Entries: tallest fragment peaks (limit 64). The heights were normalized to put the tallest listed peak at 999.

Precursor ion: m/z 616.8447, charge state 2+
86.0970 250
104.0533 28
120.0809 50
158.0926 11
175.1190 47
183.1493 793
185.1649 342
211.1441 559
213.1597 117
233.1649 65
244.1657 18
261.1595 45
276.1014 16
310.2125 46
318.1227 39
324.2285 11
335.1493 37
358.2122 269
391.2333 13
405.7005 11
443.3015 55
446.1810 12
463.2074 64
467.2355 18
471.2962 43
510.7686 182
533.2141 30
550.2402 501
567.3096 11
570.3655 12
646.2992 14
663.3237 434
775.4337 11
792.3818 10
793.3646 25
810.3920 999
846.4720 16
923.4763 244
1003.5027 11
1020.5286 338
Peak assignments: 86.0970 (imm. L/I), 120.0809 (imm. F), 158.0926 (y1-NH3), 175.1190 (y1), 183.1493 (LP-CO internal), 185.1649 (a2), 211.1441 (LP internal), 213.1597 (b2), 233.1649 (LF-CO internal), 261.1595 (LF internal), 310.2125 (b3), 318.1227 (y2-NH3), 324.2285 (LPL internal), 335.1493 (y2), 358.2122 (PLF internal), 405.7005 (y6 2+), 446.1810 (y3-NH3), 463.2074 (y3), 471.2962 (LPLF internal), 510.7686 (y8 2+), 533.2141 (y4-NH3), 550.2402 (y4), 567.3096 (y9 2+), 570.3655 (b5), 646.2992 (y5-NH3), 663.3237 (y5), 792.3818 (y6-H2O), 793.3646 (y6-NH3), 810.3920 (y6), 923.4763 (y7), 1003.5027 (y8-NH3), 1020.5286 (y8)
Sequence: VLPLFISQC(cam)R
Assignment confidence: 99%
Not ruled out: none
Matched intensity: 97%
Observed mass: 1231.675 Da

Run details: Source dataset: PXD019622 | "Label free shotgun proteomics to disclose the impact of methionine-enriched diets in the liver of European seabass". The biological material was derived from Dicentrarchus labrax. Recorded for this sample: material: liver; time: 85 days of feeding. Digested with trypsin. The mass spectrometer was Q Exactive.